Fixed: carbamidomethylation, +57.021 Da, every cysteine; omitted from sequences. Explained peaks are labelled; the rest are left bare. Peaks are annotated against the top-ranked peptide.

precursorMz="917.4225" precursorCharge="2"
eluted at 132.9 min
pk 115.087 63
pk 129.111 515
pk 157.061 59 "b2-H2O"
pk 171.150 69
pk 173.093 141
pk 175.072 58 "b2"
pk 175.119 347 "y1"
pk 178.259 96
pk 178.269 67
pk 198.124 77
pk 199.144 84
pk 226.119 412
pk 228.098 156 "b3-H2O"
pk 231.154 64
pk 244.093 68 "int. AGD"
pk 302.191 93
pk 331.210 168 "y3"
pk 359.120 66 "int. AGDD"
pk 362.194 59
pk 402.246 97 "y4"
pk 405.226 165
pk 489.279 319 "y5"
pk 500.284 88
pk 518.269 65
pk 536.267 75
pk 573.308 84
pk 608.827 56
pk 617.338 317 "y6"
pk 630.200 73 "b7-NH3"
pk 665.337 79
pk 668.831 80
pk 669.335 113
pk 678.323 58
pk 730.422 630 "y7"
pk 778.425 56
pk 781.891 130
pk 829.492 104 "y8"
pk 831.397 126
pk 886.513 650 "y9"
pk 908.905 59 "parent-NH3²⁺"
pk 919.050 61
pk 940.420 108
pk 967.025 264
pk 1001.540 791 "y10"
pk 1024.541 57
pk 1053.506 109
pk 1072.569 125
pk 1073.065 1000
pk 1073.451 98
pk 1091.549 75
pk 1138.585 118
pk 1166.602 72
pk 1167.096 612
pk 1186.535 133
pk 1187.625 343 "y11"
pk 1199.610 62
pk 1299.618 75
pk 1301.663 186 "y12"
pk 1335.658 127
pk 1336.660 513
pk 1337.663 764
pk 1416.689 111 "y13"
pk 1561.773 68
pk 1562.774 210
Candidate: SSAGDDNWDGVLQSAGVR, confident, 99%
Modifications: none
Elemental formula: C75H116N24O30
Precursor mass error: +0.8 ppm
Share of listed intensity explained: 38%
Cleavages seen: 13 of 17
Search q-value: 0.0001
Source protein: Hypothetical conserved protein (RHE_CH03157, Q2K5G3)
Protein's organism: Rhizobium etli
Neutral mass: 1832.830 Da
Residues whose order the peaks leave open: A3-D5, G16-V17

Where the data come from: Source species: Rhizobium etli CFN 42. Sample details: strain: CFN42; material: free-living cells; setting: free-living culture; time: 6 h growth; medium: minimal medium with ammonium chloride and succinate. Cleavage enzyme: trypsin. Measured on LTQ (HCD).